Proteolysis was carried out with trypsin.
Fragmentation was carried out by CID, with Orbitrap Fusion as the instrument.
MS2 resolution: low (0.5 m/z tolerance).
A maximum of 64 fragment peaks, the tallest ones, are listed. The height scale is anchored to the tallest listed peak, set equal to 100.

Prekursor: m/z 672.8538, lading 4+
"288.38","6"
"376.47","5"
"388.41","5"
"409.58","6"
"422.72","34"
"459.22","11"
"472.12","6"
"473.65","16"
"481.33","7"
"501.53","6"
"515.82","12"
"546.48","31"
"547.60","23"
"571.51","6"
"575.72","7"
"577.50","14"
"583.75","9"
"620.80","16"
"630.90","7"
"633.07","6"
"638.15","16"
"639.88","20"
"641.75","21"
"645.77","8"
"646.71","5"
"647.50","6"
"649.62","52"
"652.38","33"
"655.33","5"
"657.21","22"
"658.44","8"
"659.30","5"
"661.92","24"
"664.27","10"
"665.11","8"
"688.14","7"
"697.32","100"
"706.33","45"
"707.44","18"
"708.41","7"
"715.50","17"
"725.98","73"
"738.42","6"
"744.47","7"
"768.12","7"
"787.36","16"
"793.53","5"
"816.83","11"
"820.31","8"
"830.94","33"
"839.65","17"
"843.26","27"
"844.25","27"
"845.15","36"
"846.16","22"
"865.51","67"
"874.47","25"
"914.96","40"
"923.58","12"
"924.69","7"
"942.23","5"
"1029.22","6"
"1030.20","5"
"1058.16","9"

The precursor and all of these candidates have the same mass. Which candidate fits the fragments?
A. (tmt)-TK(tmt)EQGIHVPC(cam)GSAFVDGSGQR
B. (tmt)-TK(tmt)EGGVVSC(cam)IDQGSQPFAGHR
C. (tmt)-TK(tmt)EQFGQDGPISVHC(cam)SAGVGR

The answer is C, (tmt)-TK(tmt)EQFGQDGPISVHC(cam)SAGVGR. b and y ions matched in the spectrum: 9 for A, 6 for B and 22 for C.

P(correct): 0.99
Fragment annotation:
ion	m/z
y4	388.41
y5	459.22
b4(2+)	473.65
y6	546.48
y12(2+)	620.80
b14(3+) or y19-H2O(3+)	661.92
b8(2+) or y14-H2O(2+)	697.32
y7	706.33
y7 M+1	707.44
b11(2+)	830.94
y8	843.26
b12(2+)	874.47
b13(2+)	923.58